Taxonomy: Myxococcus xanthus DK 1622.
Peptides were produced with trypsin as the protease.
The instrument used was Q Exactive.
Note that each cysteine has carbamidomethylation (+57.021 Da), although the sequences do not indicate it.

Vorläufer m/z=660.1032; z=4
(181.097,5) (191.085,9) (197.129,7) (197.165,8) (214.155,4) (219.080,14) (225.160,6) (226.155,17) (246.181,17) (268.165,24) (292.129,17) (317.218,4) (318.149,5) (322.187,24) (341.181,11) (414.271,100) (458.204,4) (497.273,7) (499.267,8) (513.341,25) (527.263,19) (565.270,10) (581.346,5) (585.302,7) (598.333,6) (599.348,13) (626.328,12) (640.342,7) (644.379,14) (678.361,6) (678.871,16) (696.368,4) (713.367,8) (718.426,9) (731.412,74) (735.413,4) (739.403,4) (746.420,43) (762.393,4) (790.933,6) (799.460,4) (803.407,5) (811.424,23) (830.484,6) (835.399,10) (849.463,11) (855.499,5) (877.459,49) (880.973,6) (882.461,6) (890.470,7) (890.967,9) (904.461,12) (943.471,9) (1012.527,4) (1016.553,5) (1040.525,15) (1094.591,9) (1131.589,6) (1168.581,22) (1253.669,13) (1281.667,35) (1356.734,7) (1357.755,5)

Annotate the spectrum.
int SM-CO	191.085
int VP	197.129
int SM	219.080
int PK	226.155
y2	246.181
int VPA	268.165
int YQ	292.129
y3	317.218
int VSM	318.149
int PKD	341.181
y4	414.271
y5	513.341
int PKDW	527.263
b5-H2O	581.346
b5	599.348
int PKDWV	626.328
y6	644.379
y12^2	678.871
a6	718.426
y7	731.412
y13^2	735.413
b6	746.420
y14-NH3^2	790.933
b13^2	811.424
y8	830.484
a7	849.463
b7	877.459
y15^2	880.973
b14^2	904.461
a8	1012.527
y9	1016.553
b8	1040.525
y10	1131.589
b9	1168.581
a10	1253.669
b10	1281.667
y12	1356.734

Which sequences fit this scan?
LREVTFMYQLPKDWVSMVPAVK
Reliability: 0.99

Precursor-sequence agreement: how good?
Error -0.8 ppm vs. calculated m/z 660.1037.

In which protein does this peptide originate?
TonB-dependent receptor (MXAN_4746, Q1D365), residues 880 to 901.

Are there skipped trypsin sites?
2: after R2 and K12.